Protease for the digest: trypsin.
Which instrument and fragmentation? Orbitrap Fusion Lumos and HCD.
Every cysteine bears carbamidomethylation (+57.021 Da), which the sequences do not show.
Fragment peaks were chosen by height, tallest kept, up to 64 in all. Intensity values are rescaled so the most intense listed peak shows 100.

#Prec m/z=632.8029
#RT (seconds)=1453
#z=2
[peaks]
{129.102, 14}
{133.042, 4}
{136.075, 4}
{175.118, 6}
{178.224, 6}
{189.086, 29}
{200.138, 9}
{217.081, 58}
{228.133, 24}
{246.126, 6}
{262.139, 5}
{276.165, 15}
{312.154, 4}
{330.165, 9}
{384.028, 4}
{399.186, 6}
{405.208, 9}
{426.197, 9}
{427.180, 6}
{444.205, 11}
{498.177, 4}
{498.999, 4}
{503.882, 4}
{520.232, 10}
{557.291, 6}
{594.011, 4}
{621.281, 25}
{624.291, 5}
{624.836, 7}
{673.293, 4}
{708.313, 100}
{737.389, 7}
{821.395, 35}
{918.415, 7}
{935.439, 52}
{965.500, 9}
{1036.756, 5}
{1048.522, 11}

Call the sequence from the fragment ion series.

For the precursor at m/z 632.8029 in charge state 2+, the neutral mass is 1263.591 Da.

y series read C-terminus first; origin at water plus a proton (19.018):
y1 175.118: +156.100 = R
y2 276.165: +101.047 = T
y3 405.208: +129.043 = E
y4 520.232: +115.024 = D
y5 621.281: +101.049 = T
y6 708.313: +87.032 = S
y7 821.395: +113.082 = L/I
y8 935.439: +114.044 = N
y9 1048.522: +113.083 = L/I
The whole peptide (MH+) lies 216.08 above the last y ion, matching a gap that fits D + T, or E + S (order open)

The b-ion series, read from the N-terminus, with a start of 1.007 (one proton):
b2 217.081: +216.074 = a gap that fits D + T, or E + S (order open)
b3 330.165: +113.084 = L/I
b4 444.205: +114.040 = N
b5 557.291: +113.086 = L/I

Combined: <216.074>LNLSTDETR. These steps give only the mass of each gap. Any L could be I.

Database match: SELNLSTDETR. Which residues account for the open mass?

Gap 216.074 -> SE (216.075)
Its calculated mass is 1263.594 Da, and the precursor gives 1263.591.

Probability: 99%
Labelled peaks: 708.313 -> y6, 217.081 -> b2, 935.439 -> y8, 821.395 -> y7, 189.086 -> a2, 621.281 -> y5, 228.133 -> int LN, 276.165 -> y2, 1048.522 -> y9, 444.205 -> b4, 520.232 -> y4, 330.165 -> b3, 200.138 -> int LN-CO, 426.197 -> b4-H2O, 405.208 -> y3, 918.415 -> y8-NH3, 557.291 -> b5, 427.180 -> b4-NH3, 175.118 -> y1, 624.291 -> p-NH3(2+), 312.154 -> b3-H2O